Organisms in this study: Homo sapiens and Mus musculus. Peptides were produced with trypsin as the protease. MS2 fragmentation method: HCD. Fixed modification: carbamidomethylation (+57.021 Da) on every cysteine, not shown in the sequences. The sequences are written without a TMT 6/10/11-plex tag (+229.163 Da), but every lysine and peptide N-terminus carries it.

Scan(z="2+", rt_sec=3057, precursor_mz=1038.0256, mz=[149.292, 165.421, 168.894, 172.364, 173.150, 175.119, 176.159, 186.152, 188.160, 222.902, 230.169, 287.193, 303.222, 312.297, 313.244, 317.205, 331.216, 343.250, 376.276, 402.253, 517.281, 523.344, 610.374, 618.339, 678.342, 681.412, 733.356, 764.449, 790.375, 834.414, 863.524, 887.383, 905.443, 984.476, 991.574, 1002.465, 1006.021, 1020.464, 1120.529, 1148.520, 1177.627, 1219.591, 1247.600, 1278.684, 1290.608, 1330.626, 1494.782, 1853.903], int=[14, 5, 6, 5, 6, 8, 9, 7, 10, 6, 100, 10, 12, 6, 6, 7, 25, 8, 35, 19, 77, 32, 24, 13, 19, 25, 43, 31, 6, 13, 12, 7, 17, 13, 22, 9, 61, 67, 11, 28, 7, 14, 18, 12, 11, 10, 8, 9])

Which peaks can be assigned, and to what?
y1: 376.276
y2: 523.344
y3: 610.374
y4: 681.412
b1: 331.216
b2: 402.253
b3: 517.281
b4: 618.339
b5: 733.356
b6: 834.414
b7: 905.443
b8: 1020.464
b9: 1148.520
b10: 1247.600
y5-CH4SO: 764.449
y7-CH4SO: 991.574
y10-CH4SO: 1278.684
b8-H2O: 1002.465
b11-CH4SO: 1330.626
a1: 303.222
a9: 1120.529
a10: 1219.591
prec-CH4SO^2: 1006.021
tag ion: 230.169

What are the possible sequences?
1. TADTDTADQVM(+15.99)ASFK (secure)

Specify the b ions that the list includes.
b1, b2, b3, b4, b5, b6, b7, b8, b9 and b10.